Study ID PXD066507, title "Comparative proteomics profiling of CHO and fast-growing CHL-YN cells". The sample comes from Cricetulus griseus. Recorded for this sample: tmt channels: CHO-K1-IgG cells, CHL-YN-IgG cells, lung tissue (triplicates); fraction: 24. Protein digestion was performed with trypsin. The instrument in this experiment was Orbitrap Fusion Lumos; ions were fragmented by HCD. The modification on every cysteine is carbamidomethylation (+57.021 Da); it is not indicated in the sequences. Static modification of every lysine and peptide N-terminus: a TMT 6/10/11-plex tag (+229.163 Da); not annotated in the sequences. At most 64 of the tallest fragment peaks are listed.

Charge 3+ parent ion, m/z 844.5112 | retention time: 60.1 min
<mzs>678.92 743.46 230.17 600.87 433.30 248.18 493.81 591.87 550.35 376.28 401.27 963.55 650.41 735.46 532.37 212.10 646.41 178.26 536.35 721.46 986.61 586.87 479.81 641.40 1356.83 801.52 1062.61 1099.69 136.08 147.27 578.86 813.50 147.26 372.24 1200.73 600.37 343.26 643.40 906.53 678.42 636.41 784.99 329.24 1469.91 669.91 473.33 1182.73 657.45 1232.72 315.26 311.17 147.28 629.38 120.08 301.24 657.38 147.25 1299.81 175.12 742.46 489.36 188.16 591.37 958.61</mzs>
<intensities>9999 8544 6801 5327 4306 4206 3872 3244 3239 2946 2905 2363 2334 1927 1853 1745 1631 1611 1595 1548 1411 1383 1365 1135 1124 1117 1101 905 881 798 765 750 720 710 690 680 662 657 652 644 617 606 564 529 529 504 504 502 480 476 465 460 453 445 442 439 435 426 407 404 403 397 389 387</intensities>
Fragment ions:
376.28: y(1)+
433.30: y(2)+
532.37: y(3)+
646.41: y(4)+
743.46: y(5)+
372.24: y(5)++
906.53: y(6)+
963.55: y(7)+
1062.61: y(8)+
1232.72: y(10)+
329.24: b(1)+
801.52: b(3)+
401.27: b(3)++
986.61: b(5)+
493.81: b(5)++
1099.69: b(6)+
550.35: b(6)++
1200.73: b(7)+
600.87: b(7)++
1299.81: b(8)+
650.41: b(8)++
1356.83: b(9)+
678.92: b(9)++
1469.91: b(10)+
735.46: b(10)++
784.99: b(11)++
813.50: b(12)++
629.38: y(4)-NH3+
1182.73: b(7)-H2O+
591.87: b(7)-H2O++
641.40: b(8)-H2O++
669.91: b(9)-H2O++
301.24: a(1)+
958.61: a(5)+
212.10: internal PN
311.17: internal PNV
136.08: Imm-Y
230.17: tag ion
Possible identities:
* VKDGQLTVGLVGYPNVGK - very strong
Modifications: only the fixed ones
Molecular formula: C107[13C]12H198N25[15N]3O31
Calculated mass: 2530.5091 Da
Error: +1.0 ppm
Precursor neutral mass: 2530.512 Da
Residues whose order the peaks leave open: K2-D3, G4-Q5